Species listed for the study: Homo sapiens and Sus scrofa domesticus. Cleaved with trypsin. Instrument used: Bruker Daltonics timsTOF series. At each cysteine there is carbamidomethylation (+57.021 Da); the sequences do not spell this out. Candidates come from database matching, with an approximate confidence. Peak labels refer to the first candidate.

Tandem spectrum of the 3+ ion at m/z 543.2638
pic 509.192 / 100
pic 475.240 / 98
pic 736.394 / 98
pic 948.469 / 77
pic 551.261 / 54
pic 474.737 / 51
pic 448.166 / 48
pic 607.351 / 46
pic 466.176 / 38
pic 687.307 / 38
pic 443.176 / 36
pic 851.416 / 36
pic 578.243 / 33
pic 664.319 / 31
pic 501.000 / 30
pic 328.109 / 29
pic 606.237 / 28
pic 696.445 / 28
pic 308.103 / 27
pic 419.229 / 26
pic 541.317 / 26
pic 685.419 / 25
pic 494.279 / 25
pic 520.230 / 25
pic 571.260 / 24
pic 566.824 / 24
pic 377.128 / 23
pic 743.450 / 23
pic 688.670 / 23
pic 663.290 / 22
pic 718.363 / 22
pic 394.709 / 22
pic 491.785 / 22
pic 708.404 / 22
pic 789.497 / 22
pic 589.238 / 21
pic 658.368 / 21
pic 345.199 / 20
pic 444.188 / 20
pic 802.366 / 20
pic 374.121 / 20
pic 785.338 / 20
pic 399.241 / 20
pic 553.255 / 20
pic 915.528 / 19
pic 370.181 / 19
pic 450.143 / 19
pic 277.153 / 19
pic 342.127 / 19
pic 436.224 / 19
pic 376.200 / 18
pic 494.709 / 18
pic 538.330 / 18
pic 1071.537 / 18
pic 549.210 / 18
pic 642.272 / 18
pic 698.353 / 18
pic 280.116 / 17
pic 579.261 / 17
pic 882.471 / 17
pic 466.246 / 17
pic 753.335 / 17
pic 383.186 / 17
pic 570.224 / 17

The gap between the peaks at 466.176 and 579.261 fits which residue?
The residue matching the gap of 113.085 is leucine or isoleucine (L/I), residue mass 113.084.

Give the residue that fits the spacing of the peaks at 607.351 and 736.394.
The separation is 129.043, consistent with glutamate (E) at residue mass 129.043.

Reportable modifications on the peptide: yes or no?
No reportable modification.

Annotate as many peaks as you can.
DETY internal (509.192), y6 (736.394), y8 (948.469), y8²⁺ (474.737), b4-H2O (448.166), y5 (607.351), b4 (466.176), TPDE internal (443.176), y7 (851.416), b2 (308.103), FSAL internal (419.229), b3-H2O (377.128), PDE internal (342.127), b5 (579.261)

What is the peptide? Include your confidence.
CFSALTPDETYVPK
Posterior probability: 0.99

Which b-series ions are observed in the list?
b2, b4 and b5.

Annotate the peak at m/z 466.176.
The ion observed at m/z 466.176 is b4. It represents the first 4 residues (CFSA), charge 1+.

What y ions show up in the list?
y5, y6, y7 and y8.

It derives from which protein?
Albumin (ALB, P02769, Bos taurus), residues 510 to 523.